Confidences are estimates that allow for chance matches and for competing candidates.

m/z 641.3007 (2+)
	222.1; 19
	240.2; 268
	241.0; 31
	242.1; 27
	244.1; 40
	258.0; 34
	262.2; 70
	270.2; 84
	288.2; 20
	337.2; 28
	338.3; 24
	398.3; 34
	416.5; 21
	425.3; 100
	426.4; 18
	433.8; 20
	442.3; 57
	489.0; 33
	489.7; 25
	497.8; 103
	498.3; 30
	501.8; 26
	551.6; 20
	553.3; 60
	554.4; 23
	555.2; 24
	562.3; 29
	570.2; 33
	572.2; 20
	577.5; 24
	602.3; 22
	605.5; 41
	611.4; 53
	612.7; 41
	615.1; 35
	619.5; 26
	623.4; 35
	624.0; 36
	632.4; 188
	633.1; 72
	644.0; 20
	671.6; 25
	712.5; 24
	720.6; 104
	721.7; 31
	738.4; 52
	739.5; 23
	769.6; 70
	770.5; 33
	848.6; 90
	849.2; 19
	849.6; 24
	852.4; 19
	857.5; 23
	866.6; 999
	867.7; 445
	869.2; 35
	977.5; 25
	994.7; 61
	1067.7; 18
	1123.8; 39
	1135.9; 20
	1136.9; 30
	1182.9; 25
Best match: GTEKPGTGEYDK
ID confidence: 99%
Also possible: none close
Modified residues: none
Elemental formula: C54H84N14O22
Calculated monoisotopic mass: 1280.5885 Da
Mass error: -1.3 ppm
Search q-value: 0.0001
Observed mass: 1280.587 Da
Stretches of unproven order: G1-T2, G8-E9, D11-K12
Peaks accounted for: y2 (262.2) | y3 (425.3) | y5 (611.4) | y6 (712.5) | y7 (769.6) | y8 (866.6) | y9 (994.7) | y9 2+ (497.8) | y10 (1123.8) | b3 (288.2) | b4 (416.5) | b7 (671.6) | b9 (857.5) | y8-H2O (848.6) | y9-NH3 (977.5) | b3-H2O (270.2) | b4-H2O (398.3) | parent-H2O 2+ (632.4) | y3 13C (426.4) | y7 13C (770.5) | y8 13C (867.7)

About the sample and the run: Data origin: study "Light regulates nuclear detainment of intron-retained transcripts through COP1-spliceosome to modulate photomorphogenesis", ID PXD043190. The sample was obtained from Arabidopsis thaliana. Digested with trypsin. Instrument and fragmentation method: Orbitrap Fusion, HCD. Low-resolution MS/MS; allow 0.5 m/z on fragment masses.